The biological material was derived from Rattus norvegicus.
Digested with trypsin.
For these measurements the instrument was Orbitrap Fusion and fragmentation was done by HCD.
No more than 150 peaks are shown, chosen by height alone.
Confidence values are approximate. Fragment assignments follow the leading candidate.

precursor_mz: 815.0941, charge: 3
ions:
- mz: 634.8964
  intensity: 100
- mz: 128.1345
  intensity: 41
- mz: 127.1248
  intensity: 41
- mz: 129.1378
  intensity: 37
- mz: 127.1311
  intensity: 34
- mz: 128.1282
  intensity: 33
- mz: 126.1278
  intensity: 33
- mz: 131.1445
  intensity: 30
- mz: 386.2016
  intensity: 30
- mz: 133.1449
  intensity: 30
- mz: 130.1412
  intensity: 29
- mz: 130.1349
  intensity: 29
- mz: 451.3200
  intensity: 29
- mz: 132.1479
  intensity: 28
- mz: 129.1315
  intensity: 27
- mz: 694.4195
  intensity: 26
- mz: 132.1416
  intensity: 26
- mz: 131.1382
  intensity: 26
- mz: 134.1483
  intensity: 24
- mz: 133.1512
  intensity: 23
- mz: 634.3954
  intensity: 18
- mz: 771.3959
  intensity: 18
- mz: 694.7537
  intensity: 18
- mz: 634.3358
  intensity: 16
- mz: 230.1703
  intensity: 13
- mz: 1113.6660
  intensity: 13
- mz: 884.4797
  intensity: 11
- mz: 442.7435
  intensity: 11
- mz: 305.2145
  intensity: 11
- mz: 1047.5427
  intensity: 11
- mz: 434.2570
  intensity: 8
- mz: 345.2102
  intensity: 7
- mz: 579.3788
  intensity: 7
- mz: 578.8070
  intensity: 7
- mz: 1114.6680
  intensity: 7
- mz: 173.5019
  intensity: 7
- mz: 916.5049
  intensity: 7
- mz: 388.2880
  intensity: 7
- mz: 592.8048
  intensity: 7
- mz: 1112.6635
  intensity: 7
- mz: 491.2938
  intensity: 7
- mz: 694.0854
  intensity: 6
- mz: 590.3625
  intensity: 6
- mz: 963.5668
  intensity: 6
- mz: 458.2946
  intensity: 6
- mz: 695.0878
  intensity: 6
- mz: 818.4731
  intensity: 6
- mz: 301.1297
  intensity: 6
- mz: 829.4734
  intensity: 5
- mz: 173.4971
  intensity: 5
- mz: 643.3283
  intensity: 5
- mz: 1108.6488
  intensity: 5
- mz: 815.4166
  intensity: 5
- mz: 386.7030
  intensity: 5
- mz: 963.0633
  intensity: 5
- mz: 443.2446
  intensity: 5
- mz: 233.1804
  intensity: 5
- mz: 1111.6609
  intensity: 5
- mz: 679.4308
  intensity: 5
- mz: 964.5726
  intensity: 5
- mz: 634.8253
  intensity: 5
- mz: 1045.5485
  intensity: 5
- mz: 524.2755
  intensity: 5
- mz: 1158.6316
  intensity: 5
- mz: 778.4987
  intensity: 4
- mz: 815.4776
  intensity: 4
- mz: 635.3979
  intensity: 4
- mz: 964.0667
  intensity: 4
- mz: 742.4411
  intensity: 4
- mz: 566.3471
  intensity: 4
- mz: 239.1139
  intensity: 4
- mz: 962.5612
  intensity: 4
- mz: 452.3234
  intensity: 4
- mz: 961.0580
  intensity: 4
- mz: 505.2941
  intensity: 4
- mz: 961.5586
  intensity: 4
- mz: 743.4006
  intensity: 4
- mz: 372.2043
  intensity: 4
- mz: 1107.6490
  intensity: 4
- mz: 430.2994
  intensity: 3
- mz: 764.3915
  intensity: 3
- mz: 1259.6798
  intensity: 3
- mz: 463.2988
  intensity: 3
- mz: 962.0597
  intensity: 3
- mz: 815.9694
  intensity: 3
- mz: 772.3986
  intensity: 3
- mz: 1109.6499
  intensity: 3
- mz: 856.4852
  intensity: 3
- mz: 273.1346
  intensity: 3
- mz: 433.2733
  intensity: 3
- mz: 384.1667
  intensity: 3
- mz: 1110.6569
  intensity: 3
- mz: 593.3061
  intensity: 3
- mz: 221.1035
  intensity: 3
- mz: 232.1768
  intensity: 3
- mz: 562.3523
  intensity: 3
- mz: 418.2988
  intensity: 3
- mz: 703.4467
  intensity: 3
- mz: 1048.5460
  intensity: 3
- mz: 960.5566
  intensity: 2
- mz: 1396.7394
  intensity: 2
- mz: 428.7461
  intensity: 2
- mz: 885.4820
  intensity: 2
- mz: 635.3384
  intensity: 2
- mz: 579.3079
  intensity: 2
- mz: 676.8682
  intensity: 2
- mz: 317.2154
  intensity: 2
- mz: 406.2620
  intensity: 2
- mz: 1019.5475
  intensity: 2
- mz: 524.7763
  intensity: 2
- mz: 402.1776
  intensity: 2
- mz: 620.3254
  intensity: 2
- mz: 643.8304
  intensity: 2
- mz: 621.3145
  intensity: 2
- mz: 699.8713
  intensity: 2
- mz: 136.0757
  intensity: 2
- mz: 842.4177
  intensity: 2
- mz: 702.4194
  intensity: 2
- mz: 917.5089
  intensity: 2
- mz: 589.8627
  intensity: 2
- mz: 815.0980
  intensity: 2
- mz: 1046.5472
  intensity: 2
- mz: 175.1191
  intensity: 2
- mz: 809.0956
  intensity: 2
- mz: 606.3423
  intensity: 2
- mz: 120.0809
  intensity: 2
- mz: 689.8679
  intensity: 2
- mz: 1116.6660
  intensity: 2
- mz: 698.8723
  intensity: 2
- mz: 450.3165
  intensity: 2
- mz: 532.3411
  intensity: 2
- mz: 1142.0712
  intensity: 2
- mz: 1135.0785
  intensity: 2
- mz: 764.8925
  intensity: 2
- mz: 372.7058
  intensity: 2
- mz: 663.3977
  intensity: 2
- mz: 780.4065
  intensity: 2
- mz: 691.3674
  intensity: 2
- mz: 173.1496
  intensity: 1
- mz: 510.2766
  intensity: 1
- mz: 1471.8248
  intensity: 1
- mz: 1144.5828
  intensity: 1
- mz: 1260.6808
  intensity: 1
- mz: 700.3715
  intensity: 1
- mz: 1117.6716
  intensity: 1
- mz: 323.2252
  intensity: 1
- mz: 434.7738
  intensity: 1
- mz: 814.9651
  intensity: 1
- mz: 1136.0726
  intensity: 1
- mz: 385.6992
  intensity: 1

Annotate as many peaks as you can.
451.3200 = y1 +K[TMTpro]; 579.3788 = y2 +Q; 742.4411 = y3 +Y; 829.4734 = y4 +S; 916.5049 = y5 +S; 1045.5485 = y6 +E; 1158.6316 = y7 +L; 1259.6798 = y8 +T; 1396.7394 = y9 +H; 698.8723 = y9++; 780.4065 = y10++ +Y; 434.2570 = b1 +[TMTpro]-E; 505.2941 = b2 +A; 634.3358 = b3 +E; 771.3959 = b4 +H; 386.2016 = b4++; 884.4797 = b5 +L; 442.7435 = b5++; 1047.5427 = b6 +Y; 524.2755 = b6++; 592.8048 = b7++ +H; 643.3283 = b8++ +T; 699.8713 = b9++ +L; 764.3915 = b10++ +E; 562.3523 = y2-NH3; 689.8679 = y9-H2O++; 842.4177 = b12-H2O++; 406.2620 = a1; 606.3423 = a3; 743.4006 = a4; 856.4852 = a5; 1019.5475 = a6; 809.0956 = prec-H2O+++; 815.0980 = prec+++; 384.1667 = int YHT-H2O; 402.1776 = int YHT; 136.0757 = Imm-Y; 305.2145 = whole tag; 126.1278 = tag reporter; 127.1248 = tag reporter; 127.1311 = tag reporter; 128.1282 = tag reporter; 128.1345 = tag reporter; 129.1315 = tag reporter; 129.1378 = tag reporter; 130.1349 = tag reporter; 130.1412 = tag reporter; 131.1382 = tag reporter; 131.1445 = tag reporter; 132.1416 = tag reporter; 132.1479 = tag reporter; 133.1449 = tag reporter; 133.1512 = tag reporter; 134.1483 = tag reporter; 386.7030 = b4++ M+1; 443.2446 = b5++ M+1; 452.3234 = y1 M+1; 524.7763 = b6++ M+1; 593.3061 = b7++ M+1; 643.8304 = b8++ M+1; 700.3715 = b9++ M+1; 764.8925 = b10++ M+1; 772.3986 = b4 M+1; 885.4820 = b5 M+1; 917.5089 = y5 M+1; 1046.5472 = y6 M+1; 1048.5460 = b6 M+1; 1260.6808 = y8 M+1

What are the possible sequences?
[TMTpro]-EAEHLYHTLESSYQK[TMTpro] - confident, 99%

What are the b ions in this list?
b1, b2, b3, b4, b5, b6, b7, b8, b9 and b10.

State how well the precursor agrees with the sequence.
The calculated m/z is 815.0965, so the error is -2.9 ppm.